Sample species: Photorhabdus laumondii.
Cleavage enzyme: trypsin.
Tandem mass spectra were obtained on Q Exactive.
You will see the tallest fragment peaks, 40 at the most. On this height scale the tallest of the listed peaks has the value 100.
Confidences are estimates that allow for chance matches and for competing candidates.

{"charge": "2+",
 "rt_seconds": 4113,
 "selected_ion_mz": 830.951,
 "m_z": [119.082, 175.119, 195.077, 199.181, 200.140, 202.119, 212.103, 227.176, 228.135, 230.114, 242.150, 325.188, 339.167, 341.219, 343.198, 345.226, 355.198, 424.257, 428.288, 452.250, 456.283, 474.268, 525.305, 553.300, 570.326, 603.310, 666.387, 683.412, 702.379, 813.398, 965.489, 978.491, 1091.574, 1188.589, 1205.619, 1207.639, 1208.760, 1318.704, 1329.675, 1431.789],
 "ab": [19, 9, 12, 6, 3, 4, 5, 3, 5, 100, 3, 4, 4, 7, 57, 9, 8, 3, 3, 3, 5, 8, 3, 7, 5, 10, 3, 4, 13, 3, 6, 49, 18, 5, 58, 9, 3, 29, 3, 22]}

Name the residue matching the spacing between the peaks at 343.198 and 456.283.
A difference of 113.085 is observed; it matches leucine or isoleucine (L/I), residue mass 113.084.

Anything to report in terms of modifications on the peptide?
None to report.

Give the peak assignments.
* 175.119 = y1 +R
* 345.226 = y3 +GI
* 474.268 = y4 +E
* 603.310 = y5 +E
* 702.379 = y6 +V
* 978.491 = y8 +FE
* 1091.574 = y9 +L
* 1205.619 = y10 +N
* 1318.704 = y11 +I
* 1431.789 = y12 +L
* 230.114 = b2 +TQ
* 343.198 = b3 +L
* 456.283 = b4 +I
* 570.326 = b5 +N
* 683.412 = b6 +L
* 1188.589 = y10-NH3
* 212.103 = b2-H2O
* 325.188 = b3-H2O
* 553.300 = b5-NH3
* 666.387 = b6-NH3
* 202.119 = a2
* 428.288 = a4
* 199.181 = LI-CO internal
* 200.140 = IN-CO internal
* 227.176 = LI internal
* 228.135 = IN internal
* 242.150 = QL internal
* 341.219 = LIN internal

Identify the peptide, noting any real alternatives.
TQLINLFEVEEGIR
Confidence in the match: firm